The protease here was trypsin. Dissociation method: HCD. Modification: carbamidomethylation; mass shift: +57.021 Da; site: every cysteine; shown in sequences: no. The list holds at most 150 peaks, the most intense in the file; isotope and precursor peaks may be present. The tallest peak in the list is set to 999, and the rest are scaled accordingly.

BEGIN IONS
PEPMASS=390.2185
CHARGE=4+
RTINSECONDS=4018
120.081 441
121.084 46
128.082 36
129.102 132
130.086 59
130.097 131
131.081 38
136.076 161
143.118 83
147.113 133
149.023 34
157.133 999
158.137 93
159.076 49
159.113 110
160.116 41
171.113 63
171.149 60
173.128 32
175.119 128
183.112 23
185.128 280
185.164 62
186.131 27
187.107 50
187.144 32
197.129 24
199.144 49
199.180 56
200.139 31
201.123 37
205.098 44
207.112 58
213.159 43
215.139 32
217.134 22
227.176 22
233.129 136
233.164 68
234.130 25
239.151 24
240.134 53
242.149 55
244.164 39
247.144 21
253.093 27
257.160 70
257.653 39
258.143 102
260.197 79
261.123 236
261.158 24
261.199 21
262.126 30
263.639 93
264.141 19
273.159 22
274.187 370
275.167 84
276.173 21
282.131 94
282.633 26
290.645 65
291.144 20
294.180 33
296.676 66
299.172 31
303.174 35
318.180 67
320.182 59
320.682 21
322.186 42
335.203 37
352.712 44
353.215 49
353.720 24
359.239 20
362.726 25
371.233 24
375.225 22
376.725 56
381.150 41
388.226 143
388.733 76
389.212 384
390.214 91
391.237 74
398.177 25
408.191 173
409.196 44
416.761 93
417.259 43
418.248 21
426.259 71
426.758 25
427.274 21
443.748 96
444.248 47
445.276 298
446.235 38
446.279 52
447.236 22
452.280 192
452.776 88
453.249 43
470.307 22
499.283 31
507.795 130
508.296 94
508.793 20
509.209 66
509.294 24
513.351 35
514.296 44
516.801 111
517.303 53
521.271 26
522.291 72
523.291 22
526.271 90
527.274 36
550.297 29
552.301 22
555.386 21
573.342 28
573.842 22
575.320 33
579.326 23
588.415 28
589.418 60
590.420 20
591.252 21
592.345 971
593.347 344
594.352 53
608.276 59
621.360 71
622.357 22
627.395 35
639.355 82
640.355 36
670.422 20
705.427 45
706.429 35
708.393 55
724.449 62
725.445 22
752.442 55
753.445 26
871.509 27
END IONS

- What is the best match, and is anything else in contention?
  * AGHDQVVVLLHDVR (firm, 99%)

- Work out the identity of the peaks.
  175.12 (y1+), 257.16 (y2-NH3+), 263.64 (y4++), 264.14 (y4++ iso1), 274.19 (y2+), 320.18 (y5++), 320.68 (y5++ iso1), 376.73 (y6++), 381.15 (b4+), 390.21 (prec++++), 426.26 (y7++), 426.76 (y7++ iso1), 507.80 (b10-H2O++), 508.30 (b10-H2O++ iso1), 508.79 (b10-H2O++ iso2), 509.21 (b5+), 509.29 (b10-H2O++ iso3), 526.27 (y4+), 527.27 (y4+ iso1), 591.25 (b6-NH3+), 608.28 (b6+), 639.36 (y5+), 640.36 (y5+ iso1), 752.44 (y6+), 753.45 (y6+ iso1)

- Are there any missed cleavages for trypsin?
  Zero missed sites.